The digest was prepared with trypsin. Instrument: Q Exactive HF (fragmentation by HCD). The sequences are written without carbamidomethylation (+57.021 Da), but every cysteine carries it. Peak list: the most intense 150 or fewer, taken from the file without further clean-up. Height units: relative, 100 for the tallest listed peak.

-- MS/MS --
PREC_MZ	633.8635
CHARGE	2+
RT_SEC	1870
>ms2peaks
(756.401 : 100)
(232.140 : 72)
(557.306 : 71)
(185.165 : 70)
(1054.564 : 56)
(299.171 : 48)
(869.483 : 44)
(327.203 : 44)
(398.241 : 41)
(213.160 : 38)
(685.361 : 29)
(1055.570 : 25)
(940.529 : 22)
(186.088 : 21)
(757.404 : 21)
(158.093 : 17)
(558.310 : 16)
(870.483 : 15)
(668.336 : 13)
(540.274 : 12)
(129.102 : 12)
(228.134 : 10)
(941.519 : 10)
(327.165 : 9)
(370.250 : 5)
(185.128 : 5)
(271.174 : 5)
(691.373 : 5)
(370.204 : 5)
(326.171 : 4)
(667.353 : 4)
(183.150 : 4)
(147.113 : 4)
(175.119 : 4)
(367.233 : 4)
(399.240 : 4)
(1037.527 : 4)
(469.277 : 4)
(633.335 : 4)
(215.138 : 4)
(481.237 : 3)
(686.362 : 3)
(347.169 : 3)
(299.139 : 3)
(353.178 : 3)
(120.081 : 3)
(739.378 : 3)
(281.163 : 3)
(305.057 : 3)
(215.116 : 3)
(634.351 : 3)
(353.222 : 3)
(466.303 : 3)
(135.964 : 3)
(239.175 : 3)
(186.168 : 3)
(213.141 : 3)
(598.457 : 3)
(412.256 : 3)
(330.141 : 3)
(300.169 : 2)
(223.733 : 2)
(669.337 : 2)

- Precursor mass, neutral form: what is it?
  With 1.00728 as the proton mass, (m/z − 1.00728) × 2 = 1265.712 Da.

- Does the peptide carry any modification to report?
  None.

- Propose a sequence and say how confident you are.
  VINALAQPIDGR (0.99)

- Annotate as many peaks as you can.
  y1 +R	175.119
y2 +G	232.140
y3 +D	347.169
y5 +PI	557.306
y6 +Q	685.361
y7 +A	756.401
y8 +L	869.483
y9 +A	940.529
y10 +N	1054.564
b2 +VI	213.160
b3 +N	327.203
b4 +A	398.241
y1-NH3	158.093
y2-NH3	215.116
y3-NH3	330.141
y5-NH3	540.274
y6-H2O	667.353
y6-NH3	668.336
y7-NH3	739.378
a2	185.165
int. AL	185.128
int. NA	186.088
int. IN	228.134
int. INA	299.171
int. PID	326.171
int. INAL	412.256
a2 isotope	186.168
b4 isotope	399.240
y5 isotope	558.310
y6-NH3 isotope	669.337
y6 isotope	686.362
y7 isotope	757.404
y8 isotope	870.483
y10 isotope	1055.570

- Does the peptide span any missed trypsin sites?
  Missed cleavages: none.